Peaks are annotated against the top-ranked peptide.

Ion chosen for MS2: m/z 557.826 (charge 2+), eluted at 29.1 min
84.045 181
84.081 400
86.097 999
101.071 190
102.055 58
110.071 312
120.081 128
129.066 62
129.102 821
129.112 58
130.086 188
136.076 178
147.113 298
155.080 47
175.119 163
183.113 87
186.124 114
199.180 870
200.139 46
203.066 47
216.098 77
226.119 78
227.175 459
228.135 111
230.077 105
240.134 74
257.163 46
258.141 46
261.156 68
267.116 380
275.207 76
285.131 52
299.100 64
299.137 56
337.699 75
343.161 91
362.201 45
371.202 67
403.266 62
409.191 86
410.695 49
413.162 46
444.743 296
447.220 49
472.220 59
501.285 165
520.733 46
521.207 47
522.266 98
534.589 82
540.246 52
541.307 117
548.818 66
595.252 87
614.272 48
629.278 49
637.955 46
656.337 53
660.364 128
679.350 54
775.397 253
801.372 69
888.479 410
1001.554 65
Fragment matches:
* 147.113 = y1 +K
* 275.207 = y2 +K
* 403.266 = y3 +Q
* 660.364 = y5 +QE
* 775.397 = y6 +D
* 888.479 = y7 +L
* 444.743 = y7^2
* 1001.554 = y8 +L
* 501.285 = y8^2
* 227.175 = b2 +LL
* 129.102 = y1-18
* 130.086 = y1-17
* 258.141 = y4-17^2
* 199.180 = a2
* 548.818 = prec-18^2
* 84.045 = immonium E-18
* 84.081 = immonium K-17
* 86.097 = immonium L/I
* 101.071 = immonium Q
* 102.055 = immonium E
Candidates:
1. LLLDQEQKK | high
Modifications: none
Chemical formula: C49H87N13O16
Calculated mass: 1113.6394 Da
Backbone bonds with an ion: 7 of 8
Measured neutral mass: 1113.637 Da
Order not fixed by the main ion series: Q5-E6

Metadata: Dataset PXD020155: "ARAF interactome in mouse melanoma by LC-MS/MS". The sample is from Mus musculus. Experimental condition: strain: NRAS-mutated mouse melanoma cells; material: cultured melanoma cells; medium: HAM F-12 with 10% fetal bovine serum; extract: anti-ARAF immunoprecipitation, on-bead tryptic digest. The protease here was trypsin. For these measurements the instrument was Q Exactive HF-X and fragmentation was done by HCD.